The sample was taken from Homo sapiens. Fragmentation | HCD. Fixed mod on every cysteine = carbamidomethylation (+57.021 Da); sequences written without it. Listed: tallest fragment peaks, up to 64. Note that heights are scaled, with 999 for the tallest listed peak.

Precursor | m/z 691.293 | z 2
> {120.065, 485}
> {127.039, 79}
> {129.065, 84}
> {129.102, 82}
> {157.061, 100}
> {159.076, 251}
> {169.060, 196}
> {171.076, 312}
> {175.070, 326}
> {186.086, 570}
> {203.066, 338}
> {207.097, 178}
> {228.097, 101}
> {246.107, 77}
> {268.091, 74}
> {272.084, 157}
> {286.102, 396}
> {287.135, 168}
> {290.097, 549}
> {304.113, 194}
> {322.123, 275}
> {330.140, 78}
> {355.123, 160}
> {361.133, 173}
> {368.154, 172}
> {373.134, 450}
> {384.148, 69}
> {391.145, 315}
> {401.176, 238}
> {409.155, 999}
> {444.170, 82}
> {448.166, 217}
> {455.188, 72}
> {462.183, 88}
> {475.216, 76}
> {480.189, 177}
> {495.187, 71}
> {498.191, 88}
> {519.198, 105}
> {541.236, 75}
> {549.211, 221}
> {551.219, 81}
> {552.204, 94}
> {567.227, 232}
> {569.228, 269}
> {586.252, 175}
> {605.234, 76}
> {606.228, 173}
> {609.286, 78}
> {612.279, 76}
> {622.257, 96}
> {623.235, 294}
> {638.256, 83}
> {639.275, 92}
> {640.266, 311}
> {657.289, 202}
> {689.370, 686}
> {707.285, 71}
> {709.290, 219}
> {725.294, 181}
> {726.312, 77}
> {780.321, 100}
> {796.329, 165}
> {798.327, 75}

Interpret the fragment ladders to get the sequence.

A precursor at m/z 691.293 with charge 2+ means a neutral mass of 1380.571 Da.

Here is the y series, read from the C-terminus and starting from water plus a proton (19.018):
y1 120.065: +101.047 = T
y2 207.097: +87.032 = S
y3 322.123: +115.026 = tentatively D
y4 409.155: +87.032 = S
y5 480.189: +71.034 = A
y6 567.227: +87.038 = S
y7 638.256: +71.029 = A
y8 725.294: +87.038 = S
y9 796.329: +71.035 = A
From the last y ion to the whole peptide (MH+): 585.25 = a stretch of undetermined residues

b series from the N-terminal end, starting value H+ (1.007):
b2 186.086: +185.079 = perhaps A + N, or G + Q (order unknown)
b3 287.135: +101.049 = T
b4 401.176: +114.041 = N
b6 586.252: +185.076 = perhaps A + N, or G + Q (order unknown)
b7 657.289: +71.037 = A

So far the sequence reads <gap 185.079>TN<gap 185.076>ASASAS<gap 115.026>ST, with masses in place of the unread parts.

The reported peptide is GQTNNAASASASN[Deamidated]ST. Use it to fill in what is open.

GQ weighs 185.080, for the gap of 185.079.
NA weighs 185.080, for the gap of 185.076.
N[Deamidated] weighs 115.027, for the gap of 115.026.
Its calculated mass is 1380.575 Da, and the precursor gives 1380.571.

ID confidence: 0.99
Matched peaks: 120.07 = y1, 207.10 = y2, 322.12 = y3, 409.16 = y4, 480.19 = y5, 567.23 = y6, 638.26 = y7, 725.29 = y8, 796.33 = y9, 186.09 = b2, 287.14 = b3, 401.18 = b4, 586.25 = b6, 657.29 = b7, 304.11 = y3-H2O, 391.15 = y4-H2O, 462.18 = y5-H2O, 549.21 = y6-H2O, 707.29 = y8-H2O, 169.06 = b2-NH3, 384.15 = b4-NH3, 498.19 = b5-NH3, 569.23 = b6-NH3, 639.28 = b7-H2O, 640.27 = b7-NH3, 726.31 = b8-H2O, 798.33 = b9-NH3, 159.08 = internal AS, 175.07 = internal SN[Deamidated]-CO, 203.07 = internal SN[Deamidated], 228.10 = internal SAS-H2O, 246.11 = internal SAS, 272.08 = internal SN[Deamidated]S-H2O, 290.10 = internal SN[Deamidated]S, 330.14 = internal TNN, 361.13 = internal SASN[Deamidated]